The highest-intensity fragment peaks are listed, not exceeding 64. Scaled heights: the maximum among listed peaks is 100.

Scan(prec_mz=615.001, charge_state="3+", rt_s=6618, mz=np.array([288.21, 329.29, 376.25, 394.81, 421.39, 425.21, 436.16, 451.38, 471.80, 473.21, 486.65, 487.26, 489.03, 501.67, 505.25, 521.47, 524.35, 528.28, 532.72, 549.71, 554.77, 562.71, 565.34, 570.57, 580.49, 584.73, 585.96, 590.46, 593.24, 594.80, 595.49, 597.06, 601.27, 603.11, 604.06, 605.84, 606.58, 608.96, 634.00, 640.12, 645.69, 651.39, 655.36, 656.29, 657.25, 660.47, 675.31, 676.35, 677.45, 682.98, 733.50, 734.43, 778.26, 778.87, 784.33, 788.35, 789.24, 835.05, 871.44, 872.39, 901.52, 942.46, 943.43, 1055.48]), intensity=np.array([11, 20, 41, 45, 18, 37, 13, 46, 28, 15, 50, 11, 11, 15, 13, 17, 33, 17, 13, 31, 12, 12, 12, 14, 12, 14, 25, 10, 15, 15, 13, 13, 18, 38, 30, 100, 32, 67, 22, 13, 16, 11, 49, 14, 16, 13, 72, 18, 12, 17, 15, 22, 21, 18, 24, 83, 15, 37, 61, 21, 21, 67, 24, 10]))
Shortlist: {"(tmt)-DTTQLLASEMVHLR": 0.99}
Mods: a TMT 6/10/11-plex tag on the N-terminus | Calculated mass: 1841.9872 Da | Intensity explained: 54% | Backbone bonds with an ion: 10 of 13 | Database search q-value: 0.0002 | Observed mass: 1841.981 Da | Residues the ladder does not order: D1-Q4
Ion assignments:
288.21,y2
425.21,y3
436.16,y7 2+
471.80,y8 2+
486.65,b7 2+
521.47,b8-H2O 2+
524.35,y4
528.28,y9 2+
584.73,y10 2+
585.96,b9-H2O 2+
594.80,b9 2+
608.96,p-H2O 3+
651.39,b10-H2O 2+
655.36,y5
656.29,y5 13C
660.47,b10 2+
675.31,b4
676.35,b4 13C
778.87,b12 2+
784.33,y6
788.35,b5
789.24,b5 13C
835.05,b13 2+
871.44,y7
872.39,y7 13C
901.52,b6
942.46,y8
943.43,y8 13C
1055.48,y9

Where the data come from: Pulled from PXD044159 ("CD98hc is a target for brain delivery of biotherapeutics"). Source species: Homo sapiens. Protein cleavage by trypsin. Fragmentation: CID; instrument: Orbitrap Fusion. Fragments were measured at unit resolution, so match them within 0.5 m/z.